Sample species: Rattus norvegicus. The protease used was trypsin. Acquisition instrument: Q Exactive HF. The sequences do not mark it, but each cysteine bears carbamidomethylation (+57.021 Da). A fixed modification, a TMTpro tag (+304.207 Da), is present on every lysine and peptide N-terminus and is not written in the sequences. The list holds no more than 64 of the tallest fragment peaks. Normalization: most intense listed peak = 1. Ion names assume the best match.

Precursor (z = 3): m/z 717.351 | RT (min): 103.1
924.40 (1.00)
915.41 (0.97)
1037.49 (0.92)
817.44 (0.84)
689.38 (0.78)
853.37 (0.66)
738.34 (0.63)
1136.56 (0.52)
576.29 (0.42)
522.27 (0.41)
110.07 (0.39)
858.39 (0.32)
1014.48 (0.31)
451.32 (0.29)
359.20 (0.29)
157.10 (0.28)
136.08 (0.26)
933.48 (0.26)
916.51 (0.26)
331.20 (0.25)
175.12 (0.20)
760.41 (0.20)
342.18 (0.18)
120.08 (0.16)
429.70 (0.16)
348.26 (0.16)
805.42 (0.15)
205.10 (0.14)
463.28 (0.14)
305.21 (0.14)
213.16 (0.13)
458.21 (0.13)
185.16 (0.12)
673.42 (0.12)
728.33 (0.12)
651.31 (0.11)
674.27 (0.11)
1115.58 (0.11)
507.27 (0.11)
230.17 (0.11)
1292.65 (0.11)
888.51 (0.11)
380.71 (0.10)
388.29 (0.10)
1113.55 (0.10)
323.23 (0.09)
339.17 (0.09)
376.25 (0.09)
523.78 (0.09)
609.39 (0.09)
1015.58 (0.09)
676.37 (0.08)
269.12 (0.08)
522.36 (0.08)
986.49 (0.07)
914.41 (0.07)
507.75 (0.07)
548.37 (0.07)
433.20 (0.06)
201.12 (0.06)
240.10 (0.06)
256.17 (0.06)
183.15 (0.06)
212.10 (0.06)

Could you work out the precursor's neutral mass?
2149.031 Da; that is (m/z − 1.00728) times 3.

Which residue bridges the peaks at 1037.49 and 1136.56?
The observed gap, 99.07, agrees with the residue mass of valine (V), 99.07.

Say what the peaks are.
{"y1 +R": 175.12, "y3 +PS": 359.20, "y4 +Y": 522.27, "y5 +E": 651.31, "y6 +S": 738.34, "y7 +D": 853.37, "y8 +A": 924.40, "y9 +I": 1037.49, "y10 +V": 1136.56, "y12 +GV": 1292.65, "b2 +SD": 507.27, "b3 +S[+79.9663]": 674.27, "b5 +LA": 858.39, "b6 +G": 915.41, "b7 +V": 1014.48, "b8 +V": 1113.55, "y3-NH3": 342.18, "b3-H3PO4": 576.29, "b4-H3PO4": 689.38, "b5-H3PO4": 760.41, "b6-H3PO4": 817.44, "b7-H3PO4": 916.51, "b8-H3PO4": 1015.58, "a7": 986.49, "GV internal": 157.10, "VI-CO internal": 185.16, "VI internal": 213.16, "GVV internal": 256.17, "immonium Y": 136.08, "intact tag": 305.21}

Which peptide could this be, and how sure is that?
1. SDS[+79.9663]LAGVVIADSEYPSR [very high]

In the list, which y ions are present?
y1, y3, y4, y5, y6, y7, y8, y9, y10 and y12.